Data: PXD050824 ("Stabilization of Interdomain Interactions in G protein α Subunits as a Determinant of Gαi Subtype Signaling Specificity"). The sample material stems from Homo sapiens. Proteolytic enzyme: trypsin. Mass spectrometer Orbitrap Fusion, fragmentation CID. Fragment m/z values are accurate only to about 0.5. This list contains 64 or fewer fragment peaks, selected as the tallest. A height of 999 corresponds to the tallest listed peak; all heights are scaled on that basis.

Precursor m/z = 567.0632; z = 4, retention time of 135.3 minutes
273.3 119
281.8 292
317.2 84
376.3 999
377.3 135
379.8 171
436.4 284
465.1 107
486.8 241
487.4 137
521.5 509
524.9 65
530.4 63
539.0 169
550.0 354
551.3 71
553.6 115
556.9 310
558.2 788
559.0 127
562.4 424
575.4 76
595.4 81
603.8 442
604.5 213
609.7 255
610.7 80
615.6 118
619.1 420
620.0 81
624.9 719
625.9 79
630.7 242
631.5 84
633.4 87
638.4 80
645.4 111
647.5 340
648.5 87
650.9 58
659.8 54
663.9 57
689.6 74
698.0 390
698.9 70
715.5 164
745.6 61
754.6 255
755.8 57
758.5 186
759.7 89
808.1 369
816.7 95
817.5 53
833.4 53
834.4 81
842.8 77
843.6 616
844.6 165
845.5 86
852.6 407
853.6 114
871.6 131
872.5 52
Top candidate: [+229.1629]-TQWLLTSGTTEANAWK[+229.1629]
Conf.: almost certain
PTMs: a TMT 6/10/11-plex tag on the N-terminus and a TMT 6/10/11-plex tag on K16
Elemental formula: C97[13C]8H163N23[15N]2O30
Cleavages seen: 11 of 15
Measured neutral mass: 2264.224 Da
Residues the ladder does not order: T1-W3, E11-N13
Peak identities:
376.3 y1
562.4 y2
281.8 y2++
633.4 y3
317.2 y3++
524.9 y7++
575.4 y8++
603.8 y9++
647.5 y10++
698.0 y11++
754.6 y12++
645.4 b3
758.5 b4
871.6 b5
609.7 b9++
659.8 b10++
852.6 b14++
550.0 b8-H2O++
650.9 b10-H2O++
715.5 b11-H2O++
808.1 b13-H2O++
377.3 y1 13C
872.5 b5 13C